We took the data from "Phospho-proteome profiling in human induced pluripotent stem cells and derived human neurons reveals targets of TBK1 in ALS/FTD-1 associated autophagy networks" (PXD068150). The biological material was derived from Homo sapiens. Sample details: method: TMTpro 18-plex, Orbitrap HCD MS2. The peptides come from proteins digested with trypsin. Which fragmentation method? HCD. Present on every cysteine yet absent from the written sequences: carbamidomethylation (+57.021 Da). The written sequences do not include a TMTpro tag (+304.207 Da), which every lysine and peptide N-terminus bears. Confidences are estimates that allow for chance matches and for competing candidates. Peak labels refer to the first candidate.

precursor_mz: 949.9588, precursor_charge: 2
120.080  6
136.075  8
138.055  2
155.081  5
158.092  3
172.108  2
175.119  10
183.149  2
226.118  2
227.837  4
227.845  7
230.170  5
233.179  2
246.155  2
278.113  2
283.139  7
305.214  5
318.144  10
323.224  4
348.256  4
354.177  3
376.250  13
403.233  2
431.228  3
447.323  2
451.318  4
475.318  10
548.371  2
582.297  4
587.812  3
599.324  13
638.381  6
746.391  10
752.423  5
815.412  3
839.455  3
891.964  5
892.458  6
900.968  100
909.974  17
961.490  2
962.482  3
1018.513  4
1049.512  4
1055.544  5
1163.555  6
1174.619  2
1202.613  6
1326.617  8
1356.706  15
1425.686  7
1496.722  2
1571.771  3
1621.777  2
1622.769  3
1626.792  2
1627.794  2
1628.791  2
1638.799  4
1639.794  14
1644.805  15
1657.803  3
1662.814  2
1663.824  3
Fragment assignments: 175.12 y1 +R, 246.16 y2 +A, 599.32 y6, 746.39 y7 +F, 376.25 b1 +A, 475.32 b2 +V, 638.38 b3 +Y, 752.42 b4 +N, 839.46 b5 +S, 158.09 y1-NH3, 582.30 y6-NH3, 815.41 y8-H3PO4, 962.48 y9-H3PO4, 1049.51 y10-H3PO4, 1163.56 y11-H3PO4, 1326.62 y12-H3PO4, 1425.69 y13-H3PO4, 1055.54 b7-H3PO4, 1202.61 b8-H3PO4, 348.26 a1, 447.32 a2, 900.97 precursor-H3PO4^2, 155.08 int PG, 278.11 int YN, 283.14 int PGQ, 354.18 int PGQA, 120.08 immonium F, 136.08 immonium Y, 305.21 whole tag
Putative peptide: AVYNSFS[Phospho]FPGQAAR
Probability: 99%
Runners-up: -
Mods: phosphorylation on S7
Monoisotopic mass: 1897.9049 Da
Precursor mass error: -1.0 ppm
Matched intensity: 62%
Cleavages seen: 9 of 13
Source protein: CCR4-NOT transcription complex subunit 4 (CNOT4, O95628)
Location: 484-497
Order not fixed by the main ion series: F6-S7, P9-A12